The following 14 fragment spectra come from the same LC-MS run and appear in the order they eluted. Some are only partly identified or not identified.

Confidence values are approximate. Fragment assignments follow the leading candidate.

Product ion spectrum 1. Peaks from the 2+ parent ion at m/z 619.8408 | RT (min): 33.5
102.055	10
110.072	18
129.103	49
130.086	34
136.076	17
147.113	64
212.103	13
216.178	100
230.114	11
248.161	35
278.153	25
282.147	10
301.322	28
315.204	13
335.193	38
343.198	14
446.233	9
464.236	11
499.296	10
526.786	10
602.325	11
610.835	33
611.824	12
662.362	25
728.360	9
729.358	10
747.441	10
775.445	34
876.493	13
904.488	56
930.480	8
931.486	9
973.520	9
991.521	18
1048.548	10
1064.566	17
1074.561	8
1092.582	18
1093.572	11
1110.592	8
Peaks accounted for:
ion	m/z
y1 +K	147.113
y2 +T	248.161
y3 +S	335.193
y4 +E	464.236
b4	499.296
b5 +Y	662.362
b6 +L	775.445
b7 +E	904.488
b8 +S	991.521
y1-H2O	129.103
y1-NH3	130.086
y9-H2O	1064.566
b8-H2O	973.520
b9-H2O	1074.561
a7	876.493
precursor-H2O++	610.835
QT-H2O internal	212.103
QT internal	230.114
IQT internal	343.198
immonium E	102.055
immonium Y	136.076
Proposed peptide: RIQTYLESTK
Chance of being right: 0.99

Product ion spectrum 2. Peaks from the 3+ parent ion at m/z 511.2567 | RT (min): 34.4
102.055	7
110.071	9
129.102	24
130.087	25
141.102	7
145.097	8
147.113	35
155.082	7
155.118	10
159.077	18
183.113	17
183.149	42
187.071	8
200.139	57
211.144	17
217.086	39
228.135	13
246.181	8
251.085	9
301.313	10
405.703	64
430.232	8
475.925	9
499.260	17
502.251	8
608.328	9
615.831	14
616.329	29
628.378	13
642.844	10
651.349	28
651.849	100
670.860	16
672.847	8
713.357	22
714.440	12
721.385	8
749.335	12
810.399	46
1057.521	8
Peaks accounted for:
ion	m/z
y1 +K	147.113
y6	749.335
y1-H2O	129.102
y1-NH3	130.087
Proposed peptide: NNTQVLINCRNN[Deamidated]K
Chance of being right: 0.15
Competing matches: NN[Deamidated]TQVLINCRNNK (prob. 0.10); KGGQSNEALELEEK (prob. 0.10); NNTQVLINCRN[Deamidated]NK (prob. 0.05); none of these (prob. 0.60)

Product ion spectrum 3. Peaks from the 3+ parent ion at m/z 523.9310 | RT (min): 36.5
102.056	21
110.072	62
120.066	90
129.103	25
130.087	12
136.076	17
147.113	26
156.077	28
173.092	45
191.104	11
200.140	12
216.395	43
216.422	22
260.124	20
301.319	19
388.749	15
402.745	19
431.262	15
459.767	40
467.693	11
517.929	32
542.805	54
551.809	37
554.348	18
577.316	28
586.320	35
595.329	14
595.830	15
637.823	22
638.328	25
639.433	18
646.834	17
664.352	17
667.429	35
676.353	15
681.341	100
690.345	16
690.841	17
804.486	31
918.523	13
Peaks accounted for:
ion	m/z
y1 +T	120.066
y2 +A	191.104
b5	554.348
b6 +L	667.429
b7 +H	804.486
b7++	402.745
b8++ +G	431.262
b9 +G	918.523
b9++	459.767
b11++ +PS	551.809
b12++ +S	595.329
b13++ +C	646.834
b14++ +S	690.345
y1-H2O	102.056
y2-H2O	173.092
y3-H2O	260.124
b11-H2O++	542.805
b12-H2O++	586.320
b13-H2O++	637.823
b13-NH3++	638.328
b14-H2O++	681.341
a6	639.433
precursor-H2O+++	517.929
immonium H	110.072
b12++ iso1	595.830
b14++ iso1	690.841
Proposed peptide: RVLGQLHGGPSSCSAT
Chance of being right: 0.99

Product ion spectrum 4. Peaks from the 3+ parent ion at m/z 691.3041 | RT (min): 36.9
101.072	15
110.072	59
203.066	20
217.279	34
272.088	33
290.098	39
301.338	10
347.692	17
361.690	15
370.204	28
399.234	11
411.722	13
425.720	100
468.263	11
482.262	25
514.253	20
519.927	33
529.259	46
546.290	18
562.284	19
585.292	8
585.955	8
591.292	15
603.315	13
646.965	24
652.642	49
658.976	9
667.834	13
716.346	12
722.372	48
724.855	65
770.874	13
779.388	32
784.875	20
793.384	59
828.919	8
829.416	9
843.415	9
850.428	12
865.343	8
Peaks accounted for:
ion	m/z
b3 +IER	399.234
b5 +WH	722.372
b5++	361.690
b6 +Q	850.428
b6++	425.720
b7++ +L	482.262
b8++ +Q	546.290
b9++ +N	603.315
b10++ +E	667.834
b11++ +N	724.855
b12++ +H	793.384
y2-H3PO4	203.066
y3-H3PO4	290.098
b11-NH3++	716.346
b12-NH3++	784.875
immonium Q	101.072
immonium H	110.072
Proposed peptide: IERWHQLQNENHVSS[Phospho]D
Chance of being right: 0.80
Competing matches: IERWHQLQNENHVS[Phospho]SD (prob. 0.15)
Too few site-determining ions to place the modification firmly.

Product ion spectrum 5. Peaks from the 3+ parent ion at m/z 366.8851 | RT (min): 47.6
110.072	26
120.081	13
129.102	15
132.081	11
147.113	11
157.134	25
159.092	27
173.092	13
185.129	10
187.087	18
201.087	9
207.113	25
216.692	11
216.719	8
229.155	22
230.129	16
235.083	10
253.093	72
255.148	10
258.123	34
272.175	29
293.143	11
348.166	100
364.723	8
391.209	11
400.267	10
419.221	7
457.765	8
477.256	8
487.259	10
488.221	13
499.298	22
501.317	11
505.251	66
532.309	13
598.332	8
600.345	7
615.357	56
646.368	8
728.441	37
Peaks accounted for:
ion	m/z
y1 +K	147.113
y3 +PR	400.267
y4 +T	501.317
y5 +N	615.357
y6 +I	728.441
y6++	364.723
y7++ +W	457.765
b2 +LA	185.129
b5 +WIN	598.332
y1-H2O	129.102
a2	157.134
immonium W	159.092
Proposed peptide: LAWINTPRK
Chance of being right: 0.99

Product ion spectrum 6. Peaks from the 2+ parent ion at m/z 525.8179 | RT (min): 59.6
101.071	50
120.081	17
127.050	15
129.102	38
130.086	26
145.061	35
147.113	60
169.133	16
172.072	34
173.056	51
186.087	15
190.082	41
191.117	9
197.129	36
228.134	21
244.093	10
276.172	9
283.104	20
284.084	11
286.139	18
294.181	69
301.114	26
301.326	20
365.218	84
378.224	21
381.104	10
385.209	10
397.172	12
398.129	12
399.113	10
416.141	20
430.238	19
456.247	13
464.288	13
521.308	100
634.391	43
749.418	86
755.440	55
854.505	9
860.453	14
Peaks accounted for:
ion	m/z
y7	755.440
y7++	378.224
y8 +V	854.505
b2 +VP	197.129
b9-H2O++	464.288
a2	169.133
Proposed peptide: VPVPTVVRPS
Chance of being right: 0.40
Competing matches: none of these (prob. 0.60)

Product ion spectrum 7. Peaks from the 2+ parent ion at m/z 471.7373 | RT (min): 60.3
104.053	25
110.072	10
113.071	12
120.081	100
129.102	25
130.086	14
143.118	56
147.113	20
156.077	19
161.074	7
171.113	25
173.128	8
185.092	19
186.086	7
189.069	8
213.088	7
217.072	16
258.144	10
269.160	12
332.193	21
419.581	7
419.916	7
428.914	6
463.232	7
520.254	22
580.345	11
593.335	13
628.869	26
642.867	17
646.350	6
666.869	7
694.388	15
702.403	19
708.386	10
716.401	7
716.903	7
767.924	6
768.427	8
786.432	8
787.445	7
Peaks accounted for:
ion	m/z
y1 +H	156.077
y2 +L	269.160
b2 +DP	213.088
a2	185.092
precursor-NH3++	463.232
immonium H	110.072
Proposed peptide: DPANYILH
Chance of being right: 0.35
Competing matches: LGSSEHGQK (prob. 0.05); none of these (prob. 0.60)
More than one peptide fits the precursor and some of the fragments.

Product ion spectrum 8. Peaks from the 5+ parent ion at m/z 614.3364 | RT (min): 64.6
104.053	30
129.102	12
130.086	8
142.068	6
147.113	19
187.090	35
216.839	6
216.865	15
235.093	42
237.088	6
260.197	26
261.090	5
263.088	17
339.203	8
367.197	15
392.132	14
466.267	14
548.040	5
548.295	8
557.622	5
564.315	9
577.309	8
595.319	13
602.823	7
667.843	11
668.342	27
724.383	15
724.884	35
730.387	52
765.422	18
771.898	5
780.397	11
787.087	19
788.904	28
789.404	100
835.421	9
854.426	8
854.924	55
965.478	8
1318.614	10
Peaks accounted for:
ion	m/z
y1 +K	147.113
y2 +I	260.197
y18+++	730.387
y20+++ +GI	787.087
b6	595.319
b8 +LG	765.422
y1-H2O	129.102
y1-NH3	130.086
b6-H2O	577.309
Proposed peptide: HVLSGTLGIPEHTYRSRVTLSNQPYIK with an M+1 precursor
Chance of being right: 0.60
Competing matches: none of these (prob. 0.40)

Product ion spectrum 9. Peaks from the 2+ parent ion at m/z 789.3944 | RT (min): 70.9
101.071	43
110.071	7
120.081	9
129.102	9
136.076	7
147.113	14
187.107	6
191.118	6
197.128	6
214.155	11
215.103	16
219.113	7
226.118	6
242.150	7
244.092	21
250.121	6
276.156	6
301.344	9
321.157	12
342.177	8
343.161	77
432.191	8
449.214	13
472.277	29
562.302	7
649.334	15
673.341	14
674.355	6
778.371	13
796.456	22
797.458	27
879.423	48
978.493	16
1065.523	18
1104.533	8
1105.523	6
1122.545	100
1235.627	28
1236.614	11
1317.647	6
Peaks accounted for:
ion	m/z
y1 +K	147.113
y2 +C	250.121
y3 +A	321.157
y4 +Q	449.214
y5 +L	562.302
y6 +S	649.334
y7 +E	778.371
y8 +T	879.423
y9 +V	978.493
y10 +S	1065.523
y11 +G	1122.545
y12 +I	1235.627
b2 +VN[Deamidated]	215.103
b3 +Q	343.161
y1-H2O	129.102
y4-NH3	432.191
y11-H2O	1104.533
y11-NH3	1105.523
y13-H2O++	673.341
a2	187.107
QI-CO internal	214.155
QI internal	242.150
N[Deamidated]Q internal	244.092
immonium Q	101.071
Proposed peptide: VN[Deamidated]QIGSVTESLQACK
Chance of being right: 0.75
Competing matches: VN[Deamidated]QIGSVTESIQACK (prob. 0.20)
Leucine and isoleucine cannot be told apart here.

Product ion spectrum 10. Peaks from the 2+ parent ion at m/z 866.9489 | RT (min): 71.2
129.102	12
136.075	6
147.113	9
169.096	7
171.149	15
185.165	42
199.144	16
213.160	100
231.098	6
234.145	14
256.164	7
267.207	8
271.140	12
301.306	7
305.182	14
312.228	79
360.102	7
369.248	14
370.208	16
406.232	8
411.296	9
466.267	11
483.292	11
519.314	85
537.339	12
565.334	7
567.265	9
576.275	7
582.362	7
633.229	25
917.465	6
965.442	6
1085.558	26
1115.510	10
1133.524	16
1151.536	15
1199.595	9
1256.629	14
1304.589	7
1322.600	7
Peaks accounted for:
ion	m/z
y1 +K	147.113
y2 +S	234.145
y3 +A	305.182
y4 +T	406.232
y5 +L	519.314
y11	1151.536
y11++	576.275
y13 +GN	1322.600
b2 +VI	213.160
b3 +V	312.228
b4 +V	411.296
b6 +GN	582.362
y1-H2O	129.102
y9-H2O	965.442
y11-H2O	1133.524
y11-H2O++	567.265
y13-H2O	1304.589
b6-NH3	565.334
a2	185.165
PA internal	169.096
VV-CO internal	171.149
VV internal	199.144
VVG internal	256.164
VGN internal	271.140
IVVG internal	369.248
VVGN internal	370.208
PANTNC[Dioxidation] internal	633.229
Proposed peptide: VIVVGNPANTNC[Dioxidation]LTASK
Chance of being right: 0.80
Competing matches: none of these (prob. 0.20)

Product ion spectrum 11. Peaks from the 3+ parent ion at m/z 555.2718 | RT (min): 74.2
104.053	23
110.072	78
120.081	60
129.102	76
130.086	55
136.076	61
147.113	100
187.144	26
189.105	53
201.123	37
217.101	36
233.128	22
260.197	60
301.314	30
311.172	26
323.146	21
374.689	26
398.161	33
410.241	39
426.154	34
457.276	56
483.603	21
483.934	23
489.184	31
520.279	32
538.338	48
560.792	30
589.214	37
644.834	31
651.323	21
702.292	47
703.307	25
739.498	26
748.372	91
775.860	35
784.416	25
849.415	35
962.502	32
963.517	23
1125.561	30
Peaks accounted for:
ion	m/z
y1 +K	147.113
y2 +L	260.197
y4 +ME	520.279
y5 +M	651.323
y6 +P	748.372
y6++	374.689
y7 +T	849.415
y8 +I	962.502
y9 +Y	1125.561
y13++	775.860
b2 +IC	217.101
y1-H2O	129.102
y1-NH3	130.086
a2	189.105
ANH internal	323.146
CANH internal	426.154
PMME internal	489.184
immonium M	104.053
immonium H	110.072
immonium Y	136.076
Proposed peptide: ICANHYITPMMELK
Chance of being right: 0.99

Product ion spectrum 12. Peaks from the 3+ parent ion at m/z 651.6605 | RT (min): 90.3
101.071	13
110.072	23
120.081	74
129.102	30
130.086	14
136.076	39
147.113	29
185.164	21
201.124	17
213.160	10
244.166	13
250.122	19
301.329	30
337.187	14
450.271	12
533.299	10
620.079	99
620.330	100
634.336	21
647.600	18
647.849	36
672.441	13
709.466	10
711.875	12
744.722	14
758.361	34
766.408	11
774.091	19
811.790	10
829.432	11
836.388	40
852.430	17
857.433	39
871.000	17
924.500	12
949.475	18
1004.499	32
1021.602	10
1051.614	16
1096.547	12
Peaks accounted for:
ion	m/z
y1 +K	147.113
y2 +C	250.122
y5 +IRN[Deamidated]	634.336
y7 +SD	836.388
y8 +I	949.475
y9 +F	1096.547
b8	758.361
b9 +V	857.433
b10 +F	1004.499
b16++	852.430
y1-H2O	129.102
y1-NH3	130.086
a9	829.432
immonium F	120.081
Proposed peptide: GDGMRGLAVFISDIRN[Deamidated]CK
Chance of being right: 0.90

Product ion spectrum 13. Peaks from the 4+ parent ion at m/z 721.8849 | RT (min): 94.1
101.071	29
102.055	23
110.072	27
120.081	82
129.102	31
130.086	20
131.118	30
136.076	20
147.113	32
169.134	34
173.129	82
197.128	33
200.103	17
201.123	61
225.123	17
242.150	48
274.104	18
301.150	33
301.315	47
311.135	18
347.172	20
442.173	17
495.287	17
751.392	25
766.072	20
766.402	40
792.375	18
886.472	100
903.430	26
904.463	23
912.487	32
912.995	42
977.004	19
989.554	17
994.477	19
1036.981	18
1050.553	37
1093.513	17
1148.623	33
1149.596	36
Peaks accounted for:
ion	m/z
y1 +K	147.113
y8	989.554
y8++	495.287
y17++	912.487
y18++ +E	977.004
y19++ +F	1050.553
y21++ +PV	1148.623
y21+++	766.072
b2 +IQ	242.150
y1-H2O	129.102
y1-NH3	130.086
b2-NH3	225.123
QAF internal	347.172
immonium Q	101.071
immonium E	102.055
immonium H	110.072
immonium F	120.081
immonium Y	136.076
y21+++ iso1	766.402
y17++ iso1	912.995
Proposed peptide: IQQAFPVFEGAEGGRVHAPVEYLQIK with an M+1 precursor
Chance of being right: 0.90

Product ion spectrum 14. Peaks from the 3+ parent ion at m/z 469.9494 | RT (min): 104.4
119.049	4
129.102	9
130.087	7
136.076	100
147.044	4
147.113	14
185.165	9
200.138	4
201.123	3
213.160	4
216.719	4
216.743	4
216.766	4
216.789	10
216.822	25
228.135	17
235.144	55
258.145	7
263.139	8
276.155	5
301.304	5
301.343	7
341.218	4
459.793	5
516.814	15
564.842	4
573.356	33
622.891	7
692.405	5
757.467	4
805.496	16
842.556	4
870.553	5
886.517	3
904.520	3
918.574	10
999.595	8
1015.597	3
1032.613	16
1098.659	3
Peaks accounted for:
ion	m/z
y1 +K	147.113
y2 +E	276.155
y5 +RFL	692.405
y6 +I	805.496
y7 +I	918.574
y7++	459.793
y8 +N	1032.613
y8++	516.814
y9++ +L	573.356
y10++ +V	622.891
b2 +YV	263.139
y1-H2O	129.102
y1-NH3	130.087
y2-H2O	258.145
y8-NH3	1015.597
y9-NH3++	564.842
a2	235.144
VL-CO internal	185.165
LN-CO internal	200.138
VL internal	213.160
LN internal	228.135
LNI internal	341.218
immonium Y	136.076
Proposed peptide: YVLNIIRFLEK
Chance of being right: 0.99

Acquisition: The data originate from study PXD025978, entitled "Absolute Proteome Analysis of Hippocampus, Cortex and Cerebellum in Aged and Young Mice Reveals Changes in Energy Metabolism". organism=Mus musculus. Label-free total protein approach proteomics comparing young (1 month) and aged (22 month) mouse brains. Hippocampus, frontal cortex and cerebellum from five animals per age group were analysed to assess age-related changes in energy metabolism and neurotransmission proteins. Experimental condition: strain: C57BL/10J; extract: SDS lysate, MED FASP LysC and trypsin digest. Proteolytic enzyme: trypsin. Acquisition: HCD on Q Exactive HF.